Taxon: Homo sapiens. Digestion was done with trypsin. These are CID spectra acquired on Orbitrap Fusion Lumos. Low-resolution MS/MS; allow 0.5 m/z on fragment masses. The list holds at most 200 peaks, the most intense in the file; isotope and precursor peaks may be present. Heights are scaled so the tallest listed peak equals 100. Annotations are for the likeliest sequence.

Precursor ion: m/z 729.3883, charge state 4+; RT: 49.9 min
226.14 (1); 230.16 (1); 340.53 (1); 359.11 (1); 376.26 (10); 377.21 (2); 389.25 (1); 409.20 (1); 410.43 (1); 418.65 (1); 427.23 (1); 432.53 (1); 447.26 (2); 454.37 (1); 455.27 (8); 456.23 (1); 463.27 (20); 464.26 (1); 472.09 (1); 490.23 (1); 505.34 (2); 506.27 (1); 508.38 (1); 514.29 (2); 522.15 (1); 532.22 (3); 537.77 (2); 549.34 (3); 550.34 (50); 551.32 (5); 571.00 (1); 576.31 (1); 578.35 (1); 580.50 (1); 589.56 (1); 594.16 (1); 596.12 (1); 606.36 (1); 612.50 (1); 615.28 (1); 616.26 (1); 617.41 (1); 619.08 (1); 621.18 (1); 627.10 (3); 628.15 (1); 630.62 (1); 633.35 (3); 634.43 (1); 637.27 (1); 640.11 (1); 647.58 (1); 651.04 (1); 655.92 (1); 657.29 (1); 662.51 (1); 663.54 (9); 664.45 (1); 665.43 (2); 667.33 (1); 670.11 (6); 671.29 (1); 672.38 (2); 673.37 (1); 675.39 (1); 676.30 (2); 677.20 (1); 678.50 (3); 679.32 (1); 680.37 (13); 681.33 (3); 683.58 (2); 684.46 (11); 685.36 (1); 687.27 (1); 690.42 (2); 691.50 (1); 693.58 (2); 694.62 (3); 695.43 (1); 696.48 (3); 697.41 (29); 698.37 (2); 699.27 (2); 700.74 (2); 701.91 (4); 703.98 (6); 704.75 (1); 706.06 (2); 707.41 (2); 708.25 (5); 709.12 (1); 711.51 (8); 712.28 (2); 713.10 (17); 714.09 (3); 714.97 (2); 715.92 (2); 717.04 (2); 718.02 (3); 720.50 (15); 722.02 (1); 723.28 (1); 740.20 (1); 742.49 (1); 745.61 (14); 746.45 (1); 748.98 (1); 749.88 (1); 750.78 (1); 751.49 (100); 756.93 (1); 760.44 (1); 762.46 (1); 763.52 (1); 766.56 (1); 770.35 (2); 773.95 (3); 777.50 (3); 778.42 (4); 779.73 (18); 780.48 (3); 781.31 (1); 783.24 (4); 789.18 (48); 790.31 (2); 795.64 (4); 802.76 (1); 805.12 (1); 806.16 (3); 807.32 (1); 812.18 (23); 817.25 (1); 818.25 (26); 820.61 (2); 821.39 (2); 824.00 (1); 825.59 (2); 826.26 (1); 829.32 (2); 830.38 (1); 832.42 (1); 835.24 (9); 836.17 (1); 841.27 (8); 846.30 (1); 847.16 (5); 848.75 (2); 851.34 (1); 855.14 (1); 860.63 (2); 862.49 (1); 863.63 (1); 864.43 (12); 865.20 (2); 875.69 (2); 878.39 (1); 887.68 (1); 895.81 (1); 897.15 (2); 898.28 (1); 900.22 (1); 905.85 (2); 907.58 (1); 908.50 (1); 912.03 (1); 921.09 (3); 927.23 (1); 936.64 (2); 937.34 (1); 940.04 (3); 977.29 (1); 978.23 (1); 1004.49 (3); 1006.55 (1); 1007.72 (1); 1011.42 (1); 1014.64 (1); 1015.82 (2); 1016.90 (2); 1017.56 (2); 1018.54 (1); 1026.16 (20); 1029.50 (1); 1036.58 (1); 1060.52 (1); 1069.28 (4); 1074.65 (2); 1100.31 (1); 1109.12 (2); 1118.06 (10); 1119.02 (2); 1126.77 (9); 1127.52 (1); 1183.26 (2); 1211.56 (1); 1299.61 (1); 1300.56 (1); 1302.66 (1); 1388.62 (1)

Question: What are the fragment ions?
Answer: y1 = 376.26; y1 13C = 377.21; b2 = 455.27; b2 13C = 456.23; y2 = 463.27; y2 13C = 464.26; y3-H2O = 532.22; y3 = 550.34; y3 13C = 551.32; y9++ = 633.35; y4 = 663.54; y4 13C = 664.45; b4 = 680.37; b4 13C = 681.33; y16+++ = 684.46; y10++ = 701.91; b17+++ = 713.10; b18+++ = 751.49; b5 = 777.50; y5 = 778.42; b19+++ = 789.18; y12-H2O++ or b20-H2O+++ = 812.18; b20+++ = 818.25; b13++ = 825.59; b6 or y13++ = 864.43; y14++ = 921.09; b15++ = 940.04; b16++ = 1004.49; y16++ = 1026.16; b18++ = 1126.77; b19++ = 1183.26

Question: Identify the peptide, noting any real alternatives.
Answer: (tmt)-PQPQPSPLLSTHHTQEEDISSK(tmt), 99%

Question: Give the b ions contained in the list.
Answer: b2, b4, b5, b13, b15, b16, b17, b18, b19 and b20.

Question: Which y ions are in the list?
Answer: y1, y2, y3, y4, y5, y9, y10, y14 and y16.

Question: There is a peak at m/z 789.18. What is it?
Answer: The ion observed at m/z 789.18 is b19+++. It represents the first 19 residues (PQPQPSPLLSTHHTQEEDI), charge 3+.

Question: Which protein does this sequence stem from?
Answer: DNA excision repair protein ERCC-6-like (ERCC6L, Q2NKX8), residues 750 to 771.